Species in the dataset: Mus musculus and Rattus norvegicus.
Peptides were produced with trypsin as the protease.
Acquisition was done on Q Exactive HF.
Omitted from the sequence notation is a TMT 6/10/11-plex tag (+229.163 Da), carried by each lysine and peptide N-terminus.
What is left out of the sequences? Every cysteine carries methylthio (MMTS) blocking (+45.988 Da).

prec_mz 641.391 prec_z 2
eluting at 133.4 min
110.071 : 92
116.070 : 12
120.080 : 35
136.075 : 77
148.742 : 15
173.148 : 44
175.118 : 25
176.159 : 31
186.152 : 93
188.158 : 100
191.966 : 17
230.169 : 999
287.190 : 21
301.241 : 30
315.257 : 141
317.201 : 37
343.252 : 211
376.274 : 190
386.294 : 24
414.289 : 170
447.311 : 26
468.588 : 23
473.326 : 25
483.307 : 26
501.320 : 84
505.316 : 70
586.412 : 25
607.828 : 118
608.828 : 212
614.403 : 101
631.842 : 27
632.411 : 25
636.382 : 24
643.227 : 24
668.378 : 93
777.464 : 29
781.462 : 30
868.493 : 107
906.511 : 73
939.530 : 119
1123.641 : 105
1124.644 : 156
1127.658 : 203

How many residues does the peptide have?
7 residues long.

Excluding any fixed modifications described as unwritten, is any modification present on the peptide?
The answer is no.

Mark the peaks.
230.169	intact tag
343.252	b1
376.274	y1
414.289	b2
315.257	a1
939.530	y6
868.493	y5
614.403	b4
668.378	y3
501.320	b3
136.075	imm Y
906.511	b6
505.316	y2
781.462	y4
777.464	b5
483.307	b3-H2O
473.326	a3
586.412	a4
386.294	a2

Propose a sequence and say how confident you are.
LASIYEK (prob. 98%)